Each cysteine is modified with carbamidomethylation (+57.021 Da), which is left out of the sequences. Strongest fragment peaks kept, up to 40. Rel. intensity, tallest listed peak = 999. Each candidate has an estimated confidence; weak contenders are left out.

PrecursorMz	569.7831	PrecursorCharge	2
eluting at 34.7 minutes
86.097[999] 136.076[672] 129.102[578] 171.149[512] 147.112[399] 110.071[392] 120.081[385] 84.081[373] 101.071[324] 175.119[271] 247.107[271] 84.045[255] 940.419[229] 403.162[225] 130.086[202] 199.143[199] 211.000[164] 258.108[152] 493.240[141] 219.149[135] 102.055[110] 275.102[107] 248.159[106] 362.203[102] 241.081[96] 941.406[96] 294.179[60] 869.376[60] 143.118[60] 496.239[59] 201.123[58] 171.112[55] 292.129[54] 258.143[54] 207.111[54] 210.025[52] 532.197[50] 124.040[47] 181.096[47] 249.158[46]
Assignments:
147.112: y1+
294.179: y2+
496.239: y4+
869.376: y7+
940.419: y8+
199.143: b2+
129.102: y1-H2O+
130.086: y1-NH3+
171.149: a2+
84.045: immonium Q-NH3
84.081: immonium K-NH3
101.071: immonium Q
120.081: immonium F
Proposed peptide: VVANQMSDFK (0.99)
Modified residues: none | Calculated monoisotopic mass: 1137.5488 Da | Bond coverage: 5 of 9 | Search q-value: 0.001 | Order not shown by the fragments: N4-M6, S7-D8

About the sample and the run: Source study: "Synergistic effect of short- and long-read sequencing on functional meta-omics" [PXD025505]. The study compares short-read, long-read and hybrid metagenomic assemblies for gene and protein prediction. For one human fecal sample from a healthy volunteer, metatranscriptomic and metaproteomic data were used to check the metagenome-based protein predictions. The single metaproteomic run is searched against the predicted protein databases. Sample conditions: organism: human gut metagenome; material: feces; clinical group: healthy; extract: protein fraction from sequential DNA/RNA/protein extraction, in-gel tryptic digest. Proteins were digested with trypsin. Recorded on Q Exactive HF.